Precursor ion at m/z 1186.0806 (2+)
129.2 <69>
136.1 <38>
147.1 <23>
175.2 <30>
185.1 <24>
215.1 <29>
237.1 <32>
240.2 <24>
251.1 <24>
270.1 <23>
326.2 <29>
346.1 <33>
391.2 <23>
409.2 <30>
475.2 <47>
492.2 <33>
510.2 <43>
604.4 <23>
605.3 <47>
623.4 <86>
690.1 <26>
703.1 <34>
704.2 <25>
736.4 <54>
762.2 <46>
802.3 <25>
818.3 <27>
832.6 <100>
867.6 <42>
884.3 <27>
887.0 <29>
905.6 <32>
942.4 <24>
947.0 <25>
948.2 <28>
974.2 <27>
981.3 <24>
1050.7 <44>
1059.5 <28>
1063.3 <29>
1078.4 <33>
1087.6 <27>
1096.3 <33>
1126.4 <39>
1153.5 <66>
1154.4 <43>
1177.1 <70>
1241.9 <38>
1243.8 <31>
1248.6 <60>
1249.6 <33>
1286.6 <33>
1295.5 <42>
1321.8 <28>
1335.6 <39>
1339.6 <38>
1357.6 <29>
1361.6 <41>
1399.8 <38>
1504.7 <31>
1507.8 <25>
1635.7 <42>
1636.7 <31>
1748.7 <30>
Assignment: ALSHTLLMFDNFYDVEEKAK
Conf.: 0.99
PTMs: none
Chemical formula: C108H163N25O33S
Precursor error: -4.2 ppm
Bonds covered: 13 of 19
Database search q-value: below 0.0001
Observed mass: 2370.147 Da
Annotation: 623.4 is b6, 1177.1 is p-H2O²⁺, 129.2 is y1-H2O, 736.4 is b7, 605.3 is b6-H2O, 475.2 is y4, 1050.7 is y17²⁺, 510.2 is b5, 867.6 is b8, 1635.7 is y13, 136.1 is imm Y, 346.1 is y3, 492.2 is b5-H2O, 1504.7 is y12, 1636.7 is y13 isotope, 409.2 is b4, 1748.7 is y14, 1357.6 is y11, 884.3 is b15²⁺, 818.3 is y7 or y13²⁺, 185.1 is b2, 981.3 is y8, 147.1 is y1, 604.4 is y5, 391.2 is b4-H2O

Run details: Digestion: trypsin. MS2 spectra: HCD, acquired on Orbitrap Fusion. MS2 resolution: low (0.5 m/z tolerance).